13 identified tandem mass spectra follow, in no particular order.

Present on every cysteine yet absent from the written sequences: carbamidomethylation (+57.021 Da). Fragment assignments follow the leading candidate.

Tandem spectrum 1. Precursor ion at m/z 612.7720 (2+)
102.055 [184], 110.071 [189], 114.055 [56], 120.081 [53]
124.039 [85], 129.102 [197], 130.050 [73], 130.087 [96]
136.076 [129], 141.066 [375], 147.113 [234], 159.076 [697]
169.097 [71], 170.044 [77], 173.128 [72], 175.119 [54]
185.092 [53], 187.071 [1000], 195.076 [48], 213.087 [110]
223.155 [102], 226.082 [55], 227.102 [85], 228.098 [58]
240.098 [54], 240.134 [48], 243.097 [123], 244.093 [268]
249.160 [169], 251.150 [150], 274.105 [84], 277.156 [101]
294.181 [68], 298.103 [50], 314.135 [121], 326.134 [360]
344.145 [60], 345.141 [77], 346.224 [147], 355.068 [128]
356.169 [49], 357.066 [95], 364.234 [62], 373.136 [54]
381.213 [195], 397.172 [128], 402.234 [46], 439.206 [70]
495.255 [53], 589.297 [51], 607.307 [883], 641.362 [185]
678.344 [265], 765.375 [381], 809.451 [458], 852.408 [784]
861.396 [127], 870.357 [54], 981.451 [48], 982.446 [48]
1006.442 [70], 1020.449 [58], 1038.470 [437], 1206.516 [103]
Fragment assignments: y1 +K = 147.11, y2 +F = 294.18, y3 +S = 381.21, y5 +PE = 607.31, y6 +A = 678.34, y7 +S = 765.38, y8 +S = 852.41, y9 +E = 981.45, y10 +G = 1038.47, b2 +GE = 187.07, b3 +G = 244.09, b4 +E = 373.14, y1-H2O = 129.10, y1-NH3 = 130.09, y2-NH3 = 277.16, y5-H2O = 589.30, b3-H2O = 226.08, a2 = 159.08, a4 = 345.14, int AP = 169.10, int PE = 227.10, int GES = 274.11, int PES = 314.14, Imm-E = 102.06, Imm-F = 120.08, y9 iso1 = 982.45
Peptide: GEGESSAPESFK, near certain, 99%

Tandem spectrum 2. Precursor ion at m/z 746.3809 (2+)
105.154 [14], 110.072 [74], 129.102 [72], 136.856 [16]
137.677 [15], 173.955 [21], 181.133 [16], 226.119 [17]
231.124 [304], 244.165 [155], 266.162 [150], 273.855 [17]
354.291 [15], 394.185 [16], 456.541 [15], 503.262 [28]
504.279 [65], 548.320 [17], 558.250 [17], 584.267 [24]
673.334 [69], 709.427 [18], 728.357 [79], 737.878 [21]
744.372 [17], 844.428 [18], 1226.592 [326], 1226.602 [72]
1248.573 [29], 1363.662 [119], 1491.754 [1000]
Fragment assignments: y2 +PK = 244.17, y12 = 1226.60, y13 +H = 1363.66, b2 +KH = 266.16, b13²⁺ = 673.33, y1-H2O = 129.10, p-NH3²⁺ = 737.88, p = 1491.75, Imm-H = 110.07
Peptide: KHPQQEASGSPTPK, very likely, 90%

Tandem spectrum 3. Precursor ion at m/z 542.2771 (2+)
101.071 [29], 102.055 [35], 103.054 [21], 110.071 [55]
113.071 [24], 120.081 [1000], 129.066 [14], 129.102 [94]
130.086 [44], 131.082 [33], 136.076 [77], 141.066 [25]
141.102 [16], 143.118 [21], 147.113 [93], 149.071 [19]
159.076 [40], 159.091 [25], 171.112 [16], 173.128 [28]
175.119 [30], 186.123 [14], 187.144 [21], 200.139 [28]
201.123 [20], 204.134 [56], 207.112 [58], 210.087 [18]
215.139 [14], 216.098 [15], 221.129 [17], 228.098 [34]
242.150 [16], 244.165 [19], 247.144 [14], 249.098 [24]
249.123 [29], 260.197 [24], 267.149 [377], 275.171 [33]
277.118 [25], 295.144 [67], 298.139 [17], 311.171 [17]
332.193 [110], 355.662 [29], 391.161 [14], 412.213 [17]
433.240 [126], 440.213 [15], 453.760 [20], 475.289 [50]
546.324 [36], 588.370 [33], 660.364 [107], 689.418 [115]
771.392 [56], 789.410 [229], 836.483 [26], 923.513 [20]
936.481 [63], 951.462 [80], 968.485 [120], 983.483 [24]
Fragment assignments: y1 +K = 147.11, y2 +G = 204.13, y3 +A = 275.17, y4 +G = 332.19, y5 +T = 433.24, y6 +L = 546.32, y7 +N = 660.36, y8 +E = 789.41, y9 +F = 936.48, b2 +FF = 295.14, y1-H2O = 129.10, y1-NH3 = 130.09, y2-H2O = 186.12, y8-H2O = 771.39, a2 = 267.15, int GA-CO = 101.07, int GA = 129.07, int TG-CO = 131.08, int TG-H2O = 141.07, int TG = 159.08, int LT-CO = 187.14, int LT = 215.14, int FE-CO = 249.12, int FE = 277.12, int FEN = 391.16, Imm-E = 102.06, Imm-F = 120.08
Peptide: FFENLTGAGK, near certain, 99%

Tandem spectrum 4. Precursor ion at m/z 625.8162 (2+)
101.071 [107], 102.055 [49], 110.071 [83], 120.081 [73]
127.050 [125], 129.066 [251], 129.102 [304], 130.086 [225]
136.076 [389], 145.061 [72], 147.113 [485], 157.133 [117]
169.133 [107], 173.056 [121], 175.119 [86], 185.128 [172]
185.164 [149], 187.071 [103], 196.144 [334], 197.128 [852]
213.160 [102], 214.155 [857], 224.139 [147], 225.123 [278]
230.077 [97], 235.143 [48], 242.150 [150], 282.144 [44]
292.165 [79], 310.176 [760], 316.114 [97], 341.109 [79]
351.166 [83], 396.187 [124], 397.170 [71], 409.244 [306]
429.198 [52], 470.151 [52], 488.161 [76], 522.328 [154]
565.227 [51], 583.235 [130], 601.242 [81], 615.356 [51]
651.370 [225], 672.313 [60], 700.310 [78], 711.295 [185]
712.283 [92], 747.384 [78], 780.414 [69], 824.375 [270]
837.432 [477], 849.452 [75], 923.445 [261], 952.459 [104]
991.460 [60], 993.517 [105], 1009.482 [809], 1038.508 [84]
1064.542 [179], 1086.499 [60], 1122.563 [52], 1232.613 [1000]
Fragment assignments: y1 +K = 147.11, y2 +Y = 310.18, y3 +V = 409.24, y4 +I = 522.33, y5 +E = 651.37, y6 +E = 780.41, y7 +G = 837.43, y8 +D = 952.46, y9 +G = 1009.48, y10 +I = 1122.56, b2 +QI = 242.15, y1-H2O = 129.10, y1-NH3 = 130.09, y2-H2O = 292.17, b2-H2O = 224.14, b2-NH3 = 225.12, b3-NH3 = 282.14, b4-H2O = 396.19, b4-NH3 = 397.17, b6-NH3 = 583.24, b7-H2O = 711.30, b7-NH3 = 712.28, b8-H2O = 824.38, b9-H2O = 923.45, b10-H2O = 1086.50, a1 = 101.07, a2 = 214.16, int GD-CO = 145.06, int GD = 173.06, int IV-CO = 185.16, int GE = 187.07, int IV = 213.16, int GDG = 230.08, int GEE = 316.11, int GEEI = 429.20, Imm-E = 102.06, Imm-Y = 136.08
Peptide: QIGDGEEIVYK, near certain, 99%

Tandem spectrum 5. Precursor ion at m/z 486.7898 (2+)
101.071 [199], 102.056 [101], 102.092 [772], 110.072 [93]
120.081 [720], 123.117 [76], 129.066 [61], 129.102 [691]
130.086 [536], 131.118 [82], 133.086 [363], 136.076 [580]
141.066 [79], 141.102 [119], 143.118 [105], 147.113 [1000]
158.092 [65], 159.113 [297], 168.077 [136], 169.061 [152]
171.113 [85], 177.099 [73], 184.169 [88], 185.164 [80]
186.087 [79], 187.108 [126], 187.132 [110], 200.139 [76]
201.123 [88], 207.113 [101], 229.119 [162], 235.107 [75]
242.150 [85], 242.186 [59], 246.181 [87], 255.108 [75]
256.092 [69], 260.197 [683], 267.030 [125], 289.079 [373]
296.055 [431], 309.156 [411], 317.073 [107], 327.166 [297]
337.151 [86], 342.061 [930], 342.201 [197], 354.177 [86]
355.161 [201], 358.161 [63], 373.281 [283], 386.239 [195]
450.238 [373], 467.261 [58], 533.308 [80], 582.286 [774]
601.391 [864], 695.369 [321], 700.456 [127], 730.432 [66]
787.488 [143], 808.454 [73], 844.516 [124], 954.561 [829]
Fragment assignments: y1 +K = 147.11, y2 +L = 260.20, y3 +I = 373.28, y5 +LD = 601.39, y6 +V = 700.46, y7 +S = 787.49, y8 +G = 844.52, b2 +QG = 186.09, y1-H2O = 129.10, y1-NH3 = 130.09, y2-H2O = 242.19, b2-H2O = 168.08, b2-NH3 = 169.06, b3-H2O = 255.11, b3-NH3 = 256.09, b4-H2O = 354.18, b4-NH3 = 355.16, b5-H2O = 467.26, b6-H2O = 582.29, b7-H2O = 695.37, b8-H2O = 808.45, a1 = 101.07, a2 = 158.09, int LDI = 342.20
Peptide: QGSVLDILK, near certain, 99%

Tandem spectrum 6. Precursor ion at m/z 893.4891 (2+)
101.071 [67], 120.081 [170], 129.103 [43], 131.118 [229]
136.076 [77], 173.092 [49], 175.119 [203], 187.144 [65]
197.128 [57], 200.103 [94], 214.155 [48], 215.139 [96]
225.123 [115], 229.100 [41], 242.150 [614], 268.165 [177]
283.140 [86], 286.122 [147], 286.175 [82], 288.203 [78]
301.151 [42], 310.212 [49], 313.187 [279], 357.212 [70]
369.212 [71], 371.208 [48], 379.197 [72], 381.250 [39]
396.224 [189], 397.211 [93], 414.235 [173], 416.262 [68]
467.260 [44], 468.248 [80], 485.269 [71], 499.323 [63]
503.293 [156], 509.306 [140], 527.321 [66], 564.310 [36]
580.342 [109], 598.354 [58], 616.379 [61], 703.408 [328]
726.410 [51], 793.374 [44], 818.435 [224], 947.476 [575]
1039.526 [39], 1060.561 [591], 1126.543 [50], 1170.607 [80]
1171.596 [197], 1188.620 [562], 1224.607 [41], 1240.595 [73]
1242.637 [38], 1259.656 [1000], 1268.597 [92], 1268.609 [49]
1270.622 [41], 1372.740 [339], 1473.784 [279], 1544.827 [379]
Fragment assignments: y1 +R = 175.12, y2 +L = 288.20, y3 +Q = 416.26, y4 +S = 503.29, y5 +L = 616.38, y6 +S = 703.41, y7 +D = 818.44, y8 +E = 947.48, y9 +L = 1060.56, y10 +Q = 1188.62, y11 +A = 1259.66, y12 +L = 1372.74, y13 +T = 1473.78, y14 +A = 1544.83, b2 +LQ = 242.15, b3 +A = 313.19, b4 +T = 414.24, b5 +L = 527.32, b6 +A = 598.35, b7 +Q = 726.41, b11 = 1170.61, y10-NH3 = 1171.60, y11-NH3 = 1242.64, b2-NH3 = 225.12, b4-H2O = 396.22, b4-NH3 = 397.21, b5-H2O = 509.31, b6-H2O = 580.34, a2 = 214.16, a5 = 499.32, int AT = 173.09, int TL-CO = 187.14, int TL-H2O = 197.13, int QA = 200.10, int TL = 215.14, int ATL-H2O = 268.17, int QAT-H2O = 283.14, int ATL = 286.18, int QAT = 301.15, int ATLA = 357.21, Imm-Q = 101.07
Peptide: LQATLAQLEDSLSQLR, near certain, 99%

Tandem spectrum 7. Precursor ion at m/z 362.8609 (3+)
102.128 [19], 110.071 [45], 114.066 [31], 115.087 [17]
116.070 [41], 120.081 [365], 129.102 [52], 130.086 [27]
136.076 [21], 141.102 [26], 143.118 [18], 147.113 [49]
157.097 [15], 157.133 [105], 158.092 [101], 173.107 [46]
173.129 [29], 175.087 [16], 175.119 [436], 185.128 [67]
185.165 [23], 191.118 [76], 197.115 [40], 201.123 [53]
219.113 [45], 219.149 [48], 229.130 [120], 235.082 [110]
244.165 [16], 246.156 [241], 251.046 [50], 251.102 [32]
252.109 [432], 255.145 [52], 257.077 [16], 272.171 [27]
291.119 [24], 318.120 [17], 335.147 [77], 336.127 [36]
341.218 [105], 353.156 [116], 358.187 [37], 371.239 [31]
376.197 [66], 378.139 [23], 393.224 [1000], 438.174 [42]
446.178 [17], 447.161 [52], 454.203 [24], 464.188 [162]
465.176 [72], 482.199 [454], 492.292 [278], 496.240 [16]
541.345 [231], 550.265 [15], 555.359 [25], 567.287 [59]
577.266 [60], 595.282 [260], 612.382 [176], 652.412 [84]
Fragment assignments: y1 +R = 175.12, y2 +A = 246.16, y3 +F = 393.22, y3²⁺ = 197.12, y4 +V = 492.29, b2 +NH = 252.11, b3 +T = 353.16, b4 +E = 482.20, b5 +I = 595.28, y1-NH3 = 158.09, y2-NH3 = 229.13, y3-NH3 = 376.20, b2-NH3 = 235.08, b3-H2O = 335.15, b3-NH3 = 336.13, b4-H2O = 464.19, b4-NH3 = 465.18, b5-H2O = 577.27, a4 = 454.20, a5 = 567.29, int FA-CO = 191.12, int FA = 219.11, Imm-H = 110.07, Imm-F = 120.08
Peptide: NHTEIVFAR, near certain, 99%

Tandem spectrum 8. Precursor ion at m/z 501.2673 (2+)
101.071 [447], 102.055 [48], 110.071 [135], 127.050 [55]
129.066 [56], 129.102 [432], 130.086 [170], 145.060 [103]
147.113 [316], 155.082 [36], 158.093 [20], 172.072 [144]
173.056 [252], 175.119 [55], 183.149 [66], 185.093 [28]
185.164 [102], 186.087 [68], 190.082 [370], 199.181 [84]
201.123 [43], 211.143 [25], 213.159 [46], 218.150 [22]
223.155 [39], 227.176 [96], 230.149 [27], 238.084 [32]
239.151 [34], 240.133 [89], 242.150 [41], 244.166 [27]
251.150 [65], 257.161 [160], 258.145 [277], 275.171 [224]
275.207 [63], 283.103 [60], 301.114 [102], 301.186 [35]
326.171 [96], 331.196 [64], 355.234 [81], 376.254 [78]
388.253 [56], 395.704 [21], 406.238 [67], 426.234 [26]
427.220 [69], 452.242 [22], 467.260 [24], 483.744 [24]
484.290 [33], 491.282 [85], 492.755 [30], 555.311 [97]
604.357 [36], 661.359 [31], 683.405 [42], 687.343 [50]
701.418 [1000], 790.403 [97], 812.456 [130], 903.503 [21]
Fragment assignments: y1 +K = 147.11, y2 +K = 275.21, y3 +T = 376.25, y4 +D = 491.28, y6 +PI = 701.42, b2 +DG = 173.06, b3 +Q = 301.11, y1-H2O = 129.10, y1-NH3 = 130.09, y6-H2O = 683.41, y7-NH3 = 812.46, y7-H2O²⁺ = 406.24, b3-H2O = 283.10, a2 = 145.06, p-NH3²⁺ = 492.76, int PID = 326.17, int PIDT = 427.22, int PIDTK = 555.31, Imm-Q = 101.07
Peptide: DGQPIDTKK, near certain, 99%

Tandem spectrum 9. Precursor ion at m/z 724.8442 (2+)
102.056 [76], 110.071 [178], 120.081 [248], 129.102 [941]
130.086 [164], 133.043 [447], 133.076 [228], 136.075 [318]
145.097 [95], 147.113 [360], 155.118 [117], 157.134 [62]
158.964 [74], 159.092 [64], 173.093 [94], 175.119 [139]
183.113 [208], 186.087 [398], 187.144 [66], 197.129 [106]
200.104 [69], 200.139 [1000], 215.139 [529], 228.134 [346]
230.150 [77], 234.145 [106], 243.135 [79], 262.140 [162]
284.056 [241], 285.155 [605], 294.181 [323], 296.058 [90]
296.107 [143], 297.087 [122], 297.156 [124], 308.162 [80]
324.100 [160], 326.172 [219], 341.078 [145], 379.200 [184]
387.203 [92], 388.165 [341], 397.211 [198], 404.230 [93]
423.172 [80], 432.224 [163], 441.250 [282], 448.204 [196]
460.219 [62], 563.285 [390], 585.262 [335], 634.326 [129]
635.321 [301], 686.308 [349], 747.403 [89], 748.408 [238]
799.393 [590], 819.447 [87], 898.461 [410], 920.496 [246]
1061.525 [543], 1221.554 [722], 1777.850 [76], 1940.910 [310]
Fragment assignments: y1 +K = 147.11, y2 +D = 262.14, y4 +GE = 448.20, y5 +H = 585.26, y6 +T = 686.31, y7 +I = 799.39, y8 +V = 898.46, y9 +Y = 1061.53, y10 +C = 1221.55, b2 +NL = 228.13, b3 +C = 388.17, y1-H2O = 129.10, y1-NH3 = 130.09, a2 = 200.14, int CYV = 423.17, Imm-E = 102.06, Imm-H = 110.07, Imm-C(cam) = 133.04, Imm-Y = 136.08
Peptide: NLCYVITHGEDK, near certain, 99%

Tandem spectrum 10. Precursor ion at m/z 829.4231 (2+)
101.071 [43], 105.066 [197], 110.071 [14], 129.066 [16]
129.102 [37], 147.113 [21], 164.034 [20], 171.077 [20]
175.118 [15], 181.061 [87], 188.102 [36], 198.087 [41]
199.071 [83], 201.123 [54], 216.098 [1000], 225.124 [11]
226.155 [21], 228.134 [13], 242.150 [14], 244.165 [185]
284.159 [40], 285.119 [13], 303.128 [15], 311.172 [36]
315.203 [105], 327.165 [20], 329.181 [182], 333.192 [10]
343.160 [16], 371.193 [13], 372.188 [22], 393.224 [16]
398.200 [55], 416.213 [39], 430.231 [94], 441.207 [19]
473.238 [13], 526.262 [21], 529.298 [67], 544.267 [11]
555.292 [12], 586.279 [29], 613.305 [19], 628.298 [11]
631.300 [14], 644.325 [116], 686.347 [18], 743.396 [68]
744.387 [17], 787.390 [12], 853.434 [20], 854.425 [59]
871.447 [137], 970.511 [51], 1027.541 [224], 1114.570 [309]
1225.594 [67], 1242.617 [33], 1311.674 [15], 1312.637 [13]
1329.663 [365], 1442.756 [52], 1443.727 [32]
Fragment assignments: y1 +K = 147.11, y2 +P = 244.17, y3 +A = 315.20, y4 +D = 430.23, y5 +V = 529.30, y6 +D = 644.33, y7 +V = 743.40, y8 +Q = 871.45, y9 +V = 970.51, y10 +G = 1027.54, y11 +S = 1114.57, y12 +Q = 1242.62, y13 +S = 1329.66, y14 +I = 1442.76, b2 +SQ = 216.10, b3 +I = 329.18, b4 +S = 416.21, b5 +Q = 544.27, b6 +S = 631.30, b8 +GV = 787.39, y1-H2O = 129.10, y2-H2O = 226.16, y8-H2O = 853.43, y8-NH3 = 854.43, y12-NH3 = 1225.59, y13-NH3 = 1312.64, b2-H2O = 198.09, b2-NH3 = 199.07, b3-H2O = 311.17, b4-H2O = 398.20, b5-H2O = 526.26, a2 = 188.10, int IS = 201.12, int VQ = 228.13, int QI = 242.15, int SQS-H2O = 285.12, int SQS = 303.13, int QVD = 343.16, int QSGV = 372.19, Imm-Q = 101.07
Peptide: SQISQSGVQVDVDAPK, near certain, 99%

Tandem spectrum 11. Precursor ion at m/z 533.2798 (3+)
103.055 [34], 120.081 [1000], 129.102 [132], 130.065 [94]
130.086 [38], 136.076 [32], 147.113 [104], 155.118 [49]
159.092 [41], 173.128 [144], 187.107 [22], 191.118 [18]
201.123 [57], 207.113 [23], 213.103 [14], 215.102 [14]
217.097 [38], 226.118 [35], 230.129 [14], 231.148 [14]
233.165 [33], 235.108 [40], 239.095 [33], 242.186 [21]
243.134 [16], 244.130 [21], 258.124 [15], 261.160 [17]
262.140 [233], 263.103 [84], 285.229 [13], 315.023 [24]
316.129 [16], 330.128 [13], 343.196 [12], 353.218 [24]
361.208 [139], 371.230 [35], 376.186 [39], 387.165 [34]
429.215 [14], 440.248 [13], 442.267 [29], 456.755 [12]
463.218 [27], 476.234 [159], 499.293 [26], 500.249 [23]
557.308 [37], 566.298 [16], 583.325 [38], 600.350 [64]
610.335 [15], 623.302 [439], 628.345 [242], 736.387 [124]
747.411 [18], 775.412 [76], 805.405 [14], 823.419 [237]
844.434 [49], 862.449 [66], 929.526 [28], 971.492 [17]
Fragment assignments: y1 +K = 147.11, y2 +D = 262.14, y3 +V = 361.21, y4 +D = 476.23, y5 +F = 623.30, y6 +L = 736.39, y7 +S = 823.42, b2 +KL = 242.19, b3 +E = 371.23, b4 +W = 557.31, b5 +A = 628.35, b6 +F = 775.41, b7 +S = 862.45, y1-H2O = 129.10, y1-NH3 = 130.09, y2-H2O = 244.13, y3-H2O = 343.20, y7-H2O = 805.41, b3-H2O = 353.22, b5-H2O = 610.34, b7-H2O = 844.43, a5 = 600.35, int SL-CO = 173.13, int DV-CO = 187.11, int SL = 201.12, int FS-CO = 207.11, int DV = 215.10, int FS-H2O = 217.10, int WA-CO = 230.13, int LF-CO = 233.17, int FS = 235.11, int LE = 243.13, int WA = 258.12, int LF = 261.16, int FD = 263.10, int EW = 316.13, int DVD = 330.13, int LFD = 376.19, int EWA = 387.17, int LEW = 429.22, int SLFD = 463.22, int LEWA = 500.25, Imm-F = 120.08, Imm-W = 159.09
Peptide: KLEWAFSLFDVDK, near certain, 99%

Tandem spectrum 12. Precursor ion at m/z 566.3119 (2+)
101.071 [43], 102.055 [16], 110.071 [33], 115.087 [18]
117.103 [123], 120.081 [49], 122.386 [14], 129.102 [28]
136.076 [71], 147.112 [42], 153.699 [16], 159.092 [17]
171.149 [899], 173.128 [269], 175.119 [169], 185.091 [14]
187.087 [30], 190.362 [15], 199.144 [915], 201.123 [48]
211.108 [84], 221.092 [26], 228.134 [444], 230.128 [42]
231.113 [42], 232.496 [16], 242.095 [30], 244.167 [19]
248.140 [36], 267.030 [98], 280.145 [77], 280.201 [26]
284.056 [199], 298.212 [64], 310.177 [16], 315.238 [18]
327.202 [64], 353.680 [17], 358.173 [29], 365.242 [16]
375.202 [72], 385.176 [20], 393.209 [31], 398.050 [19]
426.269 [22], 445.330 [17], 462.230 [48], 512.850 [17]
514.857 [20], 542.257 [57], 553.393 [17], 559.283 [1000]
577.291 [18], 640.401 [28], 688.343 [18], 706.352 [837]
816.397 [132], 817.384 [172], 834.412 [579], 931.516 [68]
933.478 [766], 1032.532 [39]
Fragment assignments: y1 +R = 175.12, y3 +AE = 375.20, y4 +S = 462.23, y5 +P = 559.28, y5²⁺ = 280.15, y6 +F = 706.35, y6²⁺ = 353.68, y7 +Q = 834.41, y8 +V = 933.48, b2 +VV = 199.14, b3 +V = 298.21, b4 +Q = 426.27, y3-NH3 = 358.17, y5-NH3 = 542.26, y6-H2O = 688.34, y7-H2O = 816.40, y7-NH3 = 817.38, b3-H2O = 280.20, a2 = 171.15, int PS = 185.09, int VQ = 228.13, int VVQ = 327.20, Imm-Q = 101.07, Imm-E = 102.06, Imm-F = 120.08
Peptide: VVVQFPSAER, near certain, 99%

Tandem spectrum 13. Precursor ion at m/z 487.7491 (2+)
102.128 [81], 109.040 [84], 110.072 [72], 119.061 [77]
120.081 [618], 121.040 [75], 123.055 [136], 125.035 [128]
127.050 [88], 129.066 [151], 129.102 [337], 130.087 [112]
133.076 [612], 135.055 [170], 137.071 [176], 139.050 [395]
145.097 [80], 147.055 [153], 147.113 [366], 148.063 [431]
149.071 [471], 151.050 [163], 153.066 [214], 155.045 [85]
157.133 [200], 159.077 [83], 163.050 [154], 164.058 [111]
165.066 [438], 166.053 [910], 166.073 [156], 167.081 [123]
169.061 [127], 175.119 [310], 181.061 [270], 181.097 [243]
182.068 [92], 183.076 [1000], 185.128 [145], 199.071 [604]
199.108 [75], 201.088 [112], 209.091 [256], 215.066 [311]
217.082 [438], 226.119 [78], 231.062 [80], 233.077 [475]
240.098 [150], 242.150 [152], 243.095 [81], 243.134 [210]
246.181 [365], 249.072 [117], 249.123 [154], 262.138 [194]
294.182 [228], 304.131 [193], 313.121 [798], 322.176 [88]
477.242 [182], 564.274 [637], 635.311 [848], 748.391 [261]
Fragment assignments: y1 +R = 175.12, y4 +STN = 477.24, y5 +S = 564.27, y6 +A = 635.31, y7 +I = 748.39, b2-H2O = 209.09, b3-H2O = 322.18, a2 = 199.11
Peptide: EPIASSTNR, near certain, 99%

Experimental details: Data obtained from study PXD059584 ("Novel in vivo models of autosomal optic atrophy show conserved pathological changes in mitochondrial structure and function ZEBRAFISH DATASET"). The sample was obtained from Danio rerio. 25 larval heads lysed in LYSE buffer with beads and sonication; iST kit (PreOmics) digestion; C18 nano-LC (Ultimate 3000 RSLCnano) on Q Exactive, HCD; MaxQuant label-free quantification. Proteolytic enzyme: trypsin. The experiment used Q Exactive as its mass spectrometer. Charge deconvolution was applied to those fragments whose charge was readable.